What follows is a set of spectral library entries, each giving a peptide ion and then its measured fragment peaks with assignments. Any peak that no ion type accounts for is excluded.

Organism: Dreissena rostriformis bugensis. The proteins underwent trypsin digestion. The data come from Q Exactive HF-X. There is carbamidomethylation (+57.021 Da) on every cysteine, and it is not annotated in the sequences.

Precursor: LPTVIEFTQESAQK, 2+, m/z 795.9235
102.055 22 imm(E)
120.081 70 imm(F)
129.102 100 y1-H2O
147.113 26 y1
183.149 31 a2
211.144 33 b2
280.165 42 internal PTV-H2O
294.182 27 b3-H2O
298.176 48 internal PTV
312.192 39 b3
383.264 34 a4
393.247 24 b4-H2O
411.261 41 b4
690.338 24 y6
787.404 64 precursor-NH3++
791.386 29 y7
938.454 41 y8
1067.506 74 y9
1180.581 82 y10
1279.656 29 y11
Estimated probability: 0.99